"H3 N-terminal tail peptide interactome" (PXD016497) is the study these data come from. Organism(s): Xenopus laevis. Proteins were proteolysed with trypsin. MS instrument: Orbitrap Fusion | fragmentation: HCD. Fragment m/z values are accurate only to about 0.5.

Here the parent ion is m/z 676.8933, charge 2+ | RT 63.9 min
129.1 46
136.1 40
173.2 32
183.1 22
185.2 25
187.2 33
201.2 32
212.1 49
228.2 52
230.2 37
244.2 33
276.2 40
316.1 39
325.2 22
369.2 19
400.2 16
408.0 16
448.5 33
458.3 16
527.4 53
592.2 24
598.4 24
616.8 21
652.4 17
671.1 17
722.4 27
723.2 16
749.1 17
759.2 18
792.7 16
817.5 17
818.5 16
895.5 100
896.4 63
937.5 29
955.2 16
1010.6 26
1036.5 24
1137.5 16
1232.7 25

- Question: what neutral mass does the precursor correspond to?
  The value is 1351.772 Da, the product of (m/z − 1.00728) and 2.

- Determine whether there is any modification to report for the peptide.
  No modification to report.

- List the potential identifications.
  AASLDPSLAPLVAK
Confidence in the match: very high, 99%
Lower-ranked matches: none

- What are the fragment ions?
  527.4 y5
598.4 y6
400.2 y8^2
895.5 y9
448.5 y9^2
1010.6 y10
230.2 b3
458.3 b5
1036.5 b11
129.1 y1-H2O
201.2 y2-NH3
212.1 b3-H2O
325.2 b4-H2O
896.4 y9 iso1

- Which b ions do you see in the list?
  b3, b5 and b11.

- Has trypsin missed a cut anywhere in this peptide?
  It has none.